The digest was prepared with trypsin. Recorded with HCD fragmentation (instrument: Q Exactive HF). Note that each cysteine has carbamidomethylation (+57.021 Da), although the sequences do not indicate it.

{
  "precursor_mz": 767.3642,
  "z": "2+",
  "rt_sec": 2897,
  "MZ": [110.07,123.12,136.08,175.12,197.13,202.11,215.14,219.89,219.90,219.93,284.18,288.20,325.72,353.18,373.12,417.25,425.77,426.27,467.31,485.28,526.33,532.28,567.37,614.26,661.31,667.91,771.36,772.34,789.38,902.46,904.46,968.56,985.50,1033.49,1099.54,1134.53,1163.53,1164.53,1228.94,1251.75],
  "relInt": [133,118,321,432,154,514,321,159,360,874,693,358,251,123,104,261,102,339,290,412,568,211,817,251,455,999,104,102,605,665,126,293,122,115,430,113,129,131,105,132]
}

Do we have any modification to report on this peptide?
Yes. On the peptide: oxidation on M5.

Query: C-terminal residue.
It is arginine (R).

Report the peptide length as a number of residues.
12 residues in total.

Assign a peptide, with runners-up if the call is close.
ELQNM(+15.99)LQEDELR
Est. probability: 99%
Lower-ranked matches: none close

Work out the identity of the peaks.
175.12,y1
215.14,a2
288.20,y2
353.18,b3-H2O
417.25,y3
532.28,y4
614.26,b5-H2O
661.31,y5
771.36,y6-H2O
772.34,y6-NH3
789.38,y6
902.46,y7
985.50,y8-CH4SO
1099.54,y9-CH4SO
1163.53,y9
1164.53,y9 isotope

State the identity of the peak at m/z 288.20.
At m/z 288.20: y2, corresponding to the last 2 residues (LR), charge 1+.